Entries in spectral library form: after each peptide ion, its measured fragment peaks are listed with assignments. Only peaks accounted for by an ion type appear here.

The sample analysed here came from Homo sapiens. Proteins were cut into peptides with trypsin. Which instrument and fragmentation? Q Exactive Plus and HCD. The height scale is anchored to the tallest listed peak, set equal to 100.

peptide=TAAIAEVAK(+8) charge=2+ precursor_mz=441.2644
(102.055 5) = imm(E); (115.086 4) = int AA-CO; (137.117 6) = y1-H2O; (143.082 3) = int AA; (145.097 100) = a2; (155.127 8) = y1; (157.134 12) = int AI-CO; (173.092 65) = b2
(185.128 8) = int AI; (201.088 7) = int AE; (226.118 3) = b3-H2O; (226.164 15) = y2; (244.129 19) = b3; (256.165 5) = int AAI; (300.157 9) = int AEV; (314.173 5) = int IAE
(325.233 13) = y3; (371.193 8) = int AEVA; (385.206 12) = int AIAE; (454.279 5) = y4; (525.314 30) = y5; (638.397 18) = y6; (709.435 44) = y7; (780.479 7) = y8
Match probability: 0.99

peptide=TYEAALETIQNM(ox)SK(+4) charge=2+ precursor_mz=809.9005
(151.138 7) = y1; (185.128 10) = int AL; (201.087 8) = int EA; (237.124 100) = a2; (238.172 6) = y2; (265.118 48) = b2; (272.125 10) = int EAA; (293.114 10) = int YE
(364.150 8) = int YEA; (385.205 9) = y3; (394.160 26) = b3; (435.251 6) = y4-CH4SO; (447.191 7) = b4-H2O; (465.199 15) = b4; (499.250 19) = y4; (518.227 11) = b5-H2O
(536.237 12) = b5; (563.311 6) = y5-CH4SO; (610.280 10) = y5-NH3; (627.306 13) = y5; (676.392 6) = y6-CH4SO; (740.393 10) = y6; (777.438 14) = y7-CH4SO; (841.438 25) = y7
(906.481 15) = y8-CH4SO; (952.473 7) = y8-H2O; (970.485 32) = y8; (1083.568 24) = y9; (1154.607 20) = y10; (1161.647 9) = y11-CH4SO; (1225.638 15) = y11; (1290.682 11) = y12-CH4SO
(1354.672 8) = y12
Match probability: 0.99